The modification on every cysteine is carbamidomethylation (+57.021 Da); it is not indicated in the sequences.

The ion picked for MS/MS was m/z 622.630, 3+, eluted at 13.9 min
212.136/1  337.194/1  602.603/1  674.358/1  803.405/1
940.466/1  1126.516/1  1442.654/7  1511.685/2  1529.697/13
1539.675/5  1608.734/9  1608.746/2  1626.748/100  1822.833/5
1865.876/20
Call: ASVPS[-18.0106]GASTGEHEAWELR, 0.15; AS[-18.0106]VPSGASTGEHEAWELR, 0.10
The peaks do not settle the modification site.
Matched peaks (top candidate): 674.358 y5, 803.405 y6, 940.466 y7, 1126.516 y9, 1442.654 y13, 1511.685 y14, 1608.746 y15, 1865.876 precursor

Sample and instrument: Origin (species): Akkermansia muciniphila ATCC BAA-835. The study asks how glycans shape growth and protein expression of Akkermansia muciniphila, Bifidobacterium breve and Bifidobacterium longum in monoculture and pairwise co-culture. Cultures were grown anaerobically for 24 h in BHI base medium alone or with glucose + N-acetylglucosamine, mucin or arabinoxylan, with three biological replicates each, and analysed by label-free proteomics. Sample conditions: strain: ATCC BAA-835; treatment: monoculture; medium: BHI base medium; material: cell pellet; time: 24 h. The sample was digested using trypsin. These spectra were measured on timsTOF Pro.